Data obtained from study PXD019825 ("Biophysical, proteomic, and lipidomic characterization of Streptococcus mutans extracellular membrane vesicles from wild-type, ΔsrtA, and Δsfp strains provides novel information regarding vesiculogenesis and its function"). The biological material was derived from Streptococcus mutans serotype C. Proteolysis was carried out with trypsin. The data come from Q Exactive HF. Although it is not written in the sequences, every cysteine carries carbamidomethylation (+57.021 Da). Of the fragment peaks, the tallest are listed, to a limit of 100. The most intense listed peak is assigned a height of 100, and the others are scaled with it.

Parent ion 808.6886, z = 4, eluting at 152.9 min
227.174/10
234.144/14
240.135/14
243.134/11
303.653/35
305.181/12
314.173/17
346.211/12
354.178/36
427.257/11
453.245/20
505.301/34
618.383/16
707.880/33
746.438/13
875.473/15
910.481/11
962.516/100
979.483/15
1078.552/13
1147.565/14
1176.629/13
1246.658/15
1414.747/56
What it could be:
#1 VVFLENYNVSLAELIIPAANVSEQISLASK (high)
Molecular formula: C147H239N35O46
Precursor error: -5.7 ppm
Neutral mass: 3230.725 Da
Residues the ladder does not order: V1-F3, L4-N8, S10-I16, P17-A18, A19-V21, S26-L27, S29-K30
Fragment matches: y9 962.516 | y14 1414.747 | internal PAAN 354.178 | y5 505.301 | y14^2 707.880 | internal PAANV 453.245 | y6 618.383 | y12 1246.658 | y8 875.473 | b8 979.483 | b10-H2O 1147.565 | y2 234.144 | internal PAA 240.135 | y7 746.438 | b9 1078.552 | y3 305.181 | b3 346.211 | internal LAEL 427.257 | internal LE 243.134 | internal LI 227.174